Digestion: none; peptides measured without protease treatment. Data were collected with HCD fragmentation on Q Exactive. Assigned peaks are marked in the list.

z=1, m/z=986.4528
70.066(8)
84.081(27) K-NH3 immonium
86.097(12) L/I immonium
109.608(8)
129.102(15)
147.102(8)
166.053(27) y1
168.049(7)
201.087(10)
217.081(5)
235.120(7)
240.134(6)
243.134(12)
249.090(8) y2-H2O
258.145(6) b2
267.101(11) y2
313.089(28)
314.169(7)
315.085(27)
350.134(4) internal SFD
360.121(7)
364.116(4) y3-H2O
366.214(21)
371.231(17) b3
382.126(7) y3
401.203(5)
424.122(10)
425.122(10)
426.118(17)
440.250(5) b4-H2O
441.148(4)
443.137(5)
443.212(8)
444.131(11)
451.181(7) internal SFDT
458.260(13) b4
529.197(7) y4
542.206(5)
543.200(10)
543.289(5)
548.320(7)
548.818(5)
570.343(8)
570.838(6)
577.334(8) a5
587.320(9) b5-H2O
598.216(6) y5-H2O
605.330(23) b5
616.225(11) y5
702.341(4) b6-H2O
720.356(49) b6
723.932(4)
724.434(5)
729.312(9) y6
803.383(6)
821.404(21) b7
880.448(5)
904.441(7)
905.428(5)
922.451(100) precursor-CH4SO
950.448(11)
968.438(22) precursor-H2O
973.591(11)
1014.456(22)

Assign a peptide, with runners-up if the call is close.
KEISFDTM(ox)
Confidence in the match: high, 99%

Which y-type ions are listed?
y1, y2, y3, y4, y5 and y6.

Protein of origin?
Eukaryotic translation initiation factor 3 subunit M (EIF3M, Q7L2H7), residues 290 to 297.

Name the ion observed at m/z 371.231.
The peak at m/z 371.231 is b3: the first 3 residues (KEI), charge 1+.

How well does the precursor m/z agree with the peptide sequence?
Against the calculated m/z of 986.4499, the error is +2.9 ppm.